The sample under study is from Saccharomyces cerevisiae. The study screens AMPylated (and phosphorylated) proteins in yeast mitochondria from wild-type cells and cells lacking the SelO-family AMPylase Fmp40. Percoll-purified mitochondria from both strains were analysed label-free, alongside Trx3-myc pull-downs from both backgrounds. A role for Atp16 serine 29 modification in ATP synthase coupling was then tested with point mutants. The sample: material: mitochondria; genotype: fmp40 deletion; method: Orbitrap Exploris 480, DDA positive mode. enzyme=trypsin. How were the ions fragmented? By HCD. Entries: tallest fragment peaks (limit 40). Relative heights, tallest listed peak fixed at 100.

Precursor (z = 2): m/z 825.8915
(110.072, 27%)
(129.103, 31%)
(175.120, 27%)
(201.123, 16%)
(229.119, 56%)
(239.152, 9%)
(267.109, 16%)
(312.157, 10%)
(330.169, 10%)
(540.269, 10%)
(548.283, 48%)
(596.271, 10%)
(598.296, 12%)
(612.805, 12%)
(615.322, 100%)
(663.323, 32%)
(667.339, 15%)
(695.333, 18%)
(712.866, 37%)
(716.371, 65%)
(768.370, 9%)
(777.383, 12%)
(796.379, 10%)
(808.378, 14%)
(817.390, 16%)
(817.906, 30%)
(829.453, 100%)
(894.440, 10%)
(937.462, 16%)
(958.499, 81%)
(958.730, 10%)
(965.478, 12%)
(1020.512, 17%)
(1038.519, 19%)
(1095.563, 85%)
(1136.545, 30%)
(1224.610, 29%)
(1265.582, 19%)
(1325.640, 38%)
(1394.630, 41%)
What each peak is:
175.120: y1 +R
894.440: y7
965.478: y8 +A
540.269: y9++ +N
1136.545: y10 +G
1265.582: y11 +E
1394.630: y12 +E
239.152: b2-H2O
817.390: prec-NH3++
Proposed sequence: KQEEGNANEYEALR
Probability: 0.99
Mods: none | Elemental formula: C68H107N21O27 | Calculated mass: 1649.7645 Da | Precursor mass error: +2.4 ppm | Intensity explained: 15% | Protein: Methyltransferase OMS1, mitochondrial (OMS1, Q06668) | Species: Saccharomyces cerevisiae | Neutral mass: 1649.768 Da | Residues whose order the peaks leave open: K1-Q2, N8-L13